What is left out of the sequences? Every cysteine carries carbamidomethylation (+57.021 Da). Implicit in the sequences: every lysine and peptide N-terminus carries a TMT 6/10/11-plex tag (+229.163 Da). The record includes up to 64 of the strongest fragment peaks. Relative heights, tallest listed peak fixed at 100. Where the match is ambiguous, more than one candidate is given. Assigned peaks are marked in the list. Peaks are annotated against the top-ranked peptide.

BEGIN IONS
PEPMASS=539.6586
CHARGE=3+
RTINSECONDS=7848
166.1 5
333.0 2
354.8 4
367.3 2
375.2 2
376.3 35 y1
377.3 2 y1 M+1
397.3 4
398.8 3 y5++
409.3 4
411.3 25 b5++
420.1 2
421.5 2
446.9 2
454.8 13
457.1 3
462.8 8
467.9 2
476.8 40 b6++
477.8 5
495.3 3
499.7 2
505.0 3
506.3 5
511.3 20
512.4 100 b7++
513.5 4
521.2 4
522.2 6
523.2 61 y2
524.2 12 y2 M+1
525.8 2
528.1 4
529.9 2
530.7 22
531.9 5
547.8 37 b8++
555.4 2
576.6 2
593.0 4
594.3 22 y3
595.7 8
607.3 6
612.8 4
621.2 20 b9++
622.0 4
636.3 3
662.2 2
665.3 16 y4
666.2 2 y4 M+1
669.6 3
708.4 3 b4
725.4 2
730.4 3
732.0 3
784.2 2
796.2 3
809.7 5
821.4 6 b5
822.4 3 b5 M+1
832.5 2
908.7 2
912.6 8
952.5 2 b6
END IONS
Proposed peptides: {"HILDLMAAFK": "secure"}
Mods: only the fixed ones
Monoisotopic mass: 1615.9526 Da
Bond coverage: 6 of 9
Species: Paratrimastix pyriformis
Residues whose order the peaks leave open: H1-D4

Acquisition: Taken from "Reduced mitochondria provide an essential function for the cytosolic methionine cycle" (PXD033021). Sample source (organism): Paratrimastix pyriformis. Sample details: material: cells; tmt channels: differential centrifugation subcellular fractions (LOPIT). Digestion was done with trypsin. Spectra were recorded on Orbitrap Fusion using CID fragmentation. Fragment m/z values are accurate only to about 0.5.